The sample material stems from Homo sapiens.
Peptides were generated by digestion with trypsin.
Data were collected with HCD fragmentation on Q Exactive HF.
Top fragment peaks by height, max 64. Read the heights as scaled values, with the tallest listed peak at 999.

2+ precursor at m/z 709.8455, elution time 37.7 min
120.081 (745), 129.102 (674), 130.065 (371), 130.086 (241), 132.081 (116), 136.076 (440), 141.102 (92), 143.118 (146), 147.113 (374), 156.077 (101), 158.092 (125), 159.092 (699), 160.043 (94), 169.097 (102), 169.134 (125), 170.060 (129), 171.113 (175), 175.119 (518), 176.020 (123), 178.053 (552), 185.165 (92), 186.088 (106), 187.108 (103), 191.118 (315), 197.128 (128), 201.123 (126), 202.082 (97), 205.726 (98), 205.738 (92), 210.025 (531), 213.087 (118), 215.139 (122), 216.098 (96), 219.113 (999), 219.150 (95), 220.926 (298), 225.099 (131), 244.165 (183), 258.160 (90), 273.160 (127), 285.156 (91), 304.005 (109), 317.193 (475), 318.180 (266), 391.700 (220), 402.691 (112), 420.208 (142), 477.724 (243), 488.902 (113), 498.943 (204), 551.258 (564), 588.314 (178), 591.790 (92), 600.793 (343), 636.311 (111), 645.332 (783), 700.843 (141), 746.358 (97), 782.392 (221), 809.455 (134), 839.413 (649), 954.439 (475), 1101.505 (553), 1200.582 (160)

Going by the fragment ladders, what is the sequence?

Precursor record: m/z 709.8455 | charge 2+ | neutral mass 1417.676 Da.

y ladder from the C-terminus, baseline water + proton = 19.018:
y1 175.119: +156.101 = R
y3 317.193: +142.074 = perhaps A + A
y? 588.314: +271.121 = a gap consistent with D + R
y? 645.332: +57.018 = G
y? 782.392: +137.060 = H
y? 839.413: +57.021 = G
y? 954.439: +115.026 = D
y? 1101.505: +147.066 = F
y? 1200.582: +99.077 = V
From the last y ion up to MH+: 218.10 = a gap consistent with A + F

b ions read from the N-terminal end; the starting point is a proton (1.007):
b2 219.113: +218.106 = a gap consistent with A + F
b3 318.180: +99.067 = V

Result: {218.106}VFDGHG{271.121}{142.074}R, incomplete where a mass is shown.

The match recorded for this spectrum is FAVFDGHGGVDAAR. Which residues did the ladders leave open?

218.106 = FA (calculated 218.106)
271.121 = GVD (calculated 271.117)
142.074 = AA (calculated 142.074)
The whole peptide comes to 1417.674 Da, against 1417.676 measured.

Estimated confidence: 99%
Matched peaks: 175.119 is y1 | 317.193 is y3 | 588.314 is y6 | 645.332 is y7 | 782.392 is y8 | 391.700 is y8 2+ | 839.413 is y9 | 420.208 is y9 2+ | 954.439 is y10 | 477.724 is y10 2+ | 1101.505 is y11 | 551.258 is y11 2+ | 1200.582 is y12 | 600.793 is y12 2+ | 636.311 is y13 2+ | 219.113 is b2 | 318.180 is b3 | 158.092 is y1-NH3 | 591.790 is y12-H2O 2+ | 191.118 is a2 | 700.843 is precursor-H2O 2+ | 143.118 is internal-AV-CO | 171.113 is internal-AV | 120.081 is imm(F)